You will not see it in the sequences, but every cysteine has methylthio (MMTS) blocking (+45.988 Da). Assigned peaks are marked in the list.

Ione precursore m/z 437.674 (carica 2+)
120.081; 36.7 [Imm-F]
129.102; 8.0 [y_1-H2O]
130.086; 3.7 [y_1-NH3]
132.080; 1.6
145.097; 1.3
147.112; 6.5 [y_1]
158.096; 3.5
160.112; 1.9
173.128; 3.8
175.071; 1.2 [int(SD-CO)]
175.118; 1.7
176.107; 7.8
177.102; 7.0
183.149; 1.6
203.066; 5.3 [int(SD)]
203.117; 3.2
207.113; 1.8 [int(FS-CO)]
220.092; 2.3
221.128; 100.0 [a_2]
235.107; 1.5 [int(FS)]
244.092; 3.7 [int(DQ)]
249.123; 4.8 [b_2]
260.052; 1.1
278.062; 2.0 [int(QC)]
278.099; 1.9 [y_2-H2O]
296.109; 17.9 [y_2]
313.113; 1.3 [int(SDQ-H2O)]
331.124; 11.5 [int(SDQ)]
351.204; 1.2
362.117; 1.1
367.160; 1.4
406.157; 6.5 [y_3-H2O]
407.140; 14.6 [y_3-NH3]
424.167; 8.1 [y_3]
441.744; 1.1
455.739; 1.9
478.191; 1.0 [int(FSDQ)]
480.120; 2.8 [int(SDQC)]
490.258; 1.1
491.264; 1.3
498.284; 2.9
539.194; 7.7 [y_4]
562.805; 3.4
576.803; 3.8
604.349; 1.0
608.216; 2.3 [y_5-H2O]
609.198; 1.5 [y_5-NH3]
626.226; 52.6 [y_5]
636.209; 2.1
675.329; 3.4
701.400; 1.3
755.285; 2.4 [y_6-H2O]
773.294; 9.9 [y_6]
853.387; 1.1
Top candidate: TFSDQCK [almost certain, 99%]
Mods: only the fixed ones | Elemental formula: C35H55N9O13S2 | Calculated mass: 873.3361 Da | Explained intensity: 83% | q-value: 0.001 | Taxon: Marchantia polymorpha | Observed mass: 873.333 Da | Residues the ladder does not order: none

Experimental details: Origin (species): Marchantia polymorpha. Digestion: trypsin. The spectra come from Orbitrap Exploris 480, and fragmentation was by HCD.